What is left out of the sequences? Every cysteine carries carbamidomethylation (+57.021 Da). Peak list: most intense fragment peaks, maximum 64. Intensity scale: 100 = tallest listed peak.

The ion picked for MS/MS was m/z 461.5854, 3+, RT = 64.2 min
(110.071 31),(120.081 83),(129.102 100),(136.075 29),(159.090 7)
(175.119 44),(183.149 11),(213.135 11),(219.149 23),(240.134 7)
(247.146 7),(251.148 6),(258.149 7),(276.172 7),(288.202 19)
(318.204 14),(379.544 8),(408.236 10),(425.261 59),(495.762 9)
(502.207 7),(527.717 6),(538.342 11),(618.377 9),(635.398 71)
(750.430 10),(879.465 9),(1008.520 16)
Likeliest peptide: VFKEEDPIHLR 0.99
Mods: none | Precursor error: -0.7 ppm | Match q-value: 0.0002 | Observed mass: 1381.734 Da | Peptide ends: one end was not made by the enzyme
Ions assigned: immonium H = 110.071 | immonium F = 120.081 | y1 = 175.119 | y3^2 = 213.135 | a2 = 219.149 | b2 = 247.146 | internal IH = 251.148 | internal FK = 276.172 | y2 = 288.202 | y5^2 = 318.204 | y3-17 = 408.236 | y3 = 425.261 | y4 = 538.342 | y5-17 = 618.377 | y5 = 635.398 | y6 = 750.430 | y7 = 879.465 | y8 = 1008.520

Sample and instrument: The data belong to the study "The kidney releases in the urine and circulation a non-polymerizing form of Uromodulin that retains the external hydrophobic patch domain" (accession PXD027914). The sample originates from Homo sapiens. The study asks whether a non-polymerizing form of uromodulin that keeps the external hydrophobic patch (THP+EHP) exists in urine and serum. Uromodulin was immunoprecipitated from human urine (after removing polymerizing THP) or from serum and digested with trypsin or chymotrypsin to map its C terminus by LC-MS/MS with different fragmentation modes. Experimental condition: material: urine; method: Orbitrap Exploris 480, FAIMS 3 compensation voltages, 180 min gradient. The digestion used trypsin. Fragmented using HCD.